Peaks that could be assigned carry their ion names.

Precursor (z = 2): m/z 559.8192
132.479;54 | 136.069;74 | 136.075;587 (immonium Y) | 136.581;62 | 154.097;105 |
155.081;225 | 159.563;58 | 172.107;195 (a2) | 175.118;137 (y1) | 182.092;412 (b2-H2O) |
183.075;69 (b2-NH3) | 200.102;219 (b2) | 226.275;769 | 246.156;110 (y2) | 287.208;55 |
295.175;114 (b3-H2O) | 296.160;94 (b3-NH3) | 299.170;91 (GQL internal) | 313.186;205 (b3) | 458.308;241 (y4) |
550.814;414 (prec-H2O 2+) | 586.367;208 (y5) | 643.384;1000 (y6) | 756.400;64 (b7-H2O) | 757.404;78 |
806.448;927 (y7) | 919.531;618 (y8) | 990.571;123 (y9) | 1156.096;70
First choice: QALYGQLVAR
Probability correct: 99%
Other contenders: none close
Theoretical neutral mass: 1117.6244 Da | Precursor mass error: -0.5 ppm | Share of listed intensity explained: 79% | Source protein: Aspartate aminotransferase (CHLRE_09g387726v5, A8J129) | Position in protein: 354-363 | Residues the ladder does not order: L7-V8

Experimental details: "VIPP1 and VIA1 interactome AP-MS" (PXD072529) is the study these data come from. Species listed for the study: Synechocystis sp. PCC 6803 and Chlamydomonas reinhardtii. Sample details: extract: co-immunoprecipitation eluate, in-gel trypsin digest. Proteolysis: trypsin. The peptide ions were fragmented by HCD.